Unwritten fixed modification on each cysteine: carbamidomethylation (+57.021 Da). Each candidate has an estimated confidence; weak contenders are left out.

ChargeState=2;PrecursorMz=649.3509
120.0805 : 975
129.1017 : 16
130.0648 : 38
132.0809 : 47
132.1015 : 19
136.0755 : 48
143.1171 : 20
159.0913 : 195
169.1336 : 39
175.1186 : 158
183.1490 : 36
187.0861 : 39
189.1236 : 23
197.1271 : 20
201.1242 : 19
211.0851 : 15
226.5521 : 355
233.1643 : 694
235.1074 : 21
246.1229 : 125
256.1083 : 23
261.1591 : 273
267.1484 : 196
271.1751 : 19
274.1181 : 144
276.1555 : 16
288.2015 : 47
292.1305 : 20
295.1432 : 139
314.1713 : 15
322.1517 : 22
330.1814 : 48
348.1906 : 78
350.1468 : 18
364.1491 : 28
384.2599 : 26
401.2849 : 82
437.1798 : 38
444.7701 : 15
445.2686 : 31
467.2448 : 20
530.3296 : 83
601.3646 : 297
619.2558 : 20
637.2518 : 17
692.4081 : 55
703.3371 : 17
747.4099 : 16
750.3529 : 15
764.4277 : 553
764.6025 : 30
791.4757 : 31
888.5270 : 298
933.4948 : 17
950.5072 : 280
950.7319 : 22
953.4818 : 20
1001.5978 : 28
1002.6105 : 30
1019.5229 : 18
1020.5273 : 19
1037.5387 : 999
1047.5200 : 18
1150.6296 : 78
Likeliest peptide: FLSWYAELLR 99%
Formula: C64H92N14O15
Intensity explained: 76%
From protein: Adenylosuccinate lyase (CBS1_07500, A0ABX5QSZ3)
Position in protein: 154-163
Species: Fervidobacterium changbaicum
Peak labels: 120.0805 (immonium F), 136.0755 (immonium Y), 159.0913 (immonium W), 175.1186 (y1), 201.1242 (int LS), 233.1643 (a2), 235.1074 (int YA), 246.1229 (int SW-CO), 256.1083 (int SW-H2O), 261.1591 (b2), 271.1751 (y2-NH3), 274.1181 (int SW), 288.2015 (y2), 314.1713 (int AEL), 322.1517 (int WY-CO), 330.1814 (b3-H2O), 348.1906 (b3), 350.1468 (int WY), 364.1491 (int YAE), 384.2599 (y3-NH3), 401.2849 (y3), 437.1798 (int SWY), 467.2448 (y7-NH3^2), 530.3296 (y4), 601.3646 (y5), 750.3529 (b6-H2O), 764.4277 (y6), 950.5072 (y7), 1019.5229 (y8-H2O), 1020.5273 (y8-H2O+i), 1037.5387 (y8), 1150.6296 (y9)

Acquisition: The sample is from Fervidobacterium changbaicum. Bead-beating protein extraction, short SDS-PAGE migration, single band excision, cysteine alkylation, trypsin digestion; Exploris 480 data-dependent acquisition, label-free spectral counting. Recorded for this sample: strain: CBS-1; genome: CP026721. The proteins had been digested by trypsin. Spectrometer: Orbitrap Exploris 480.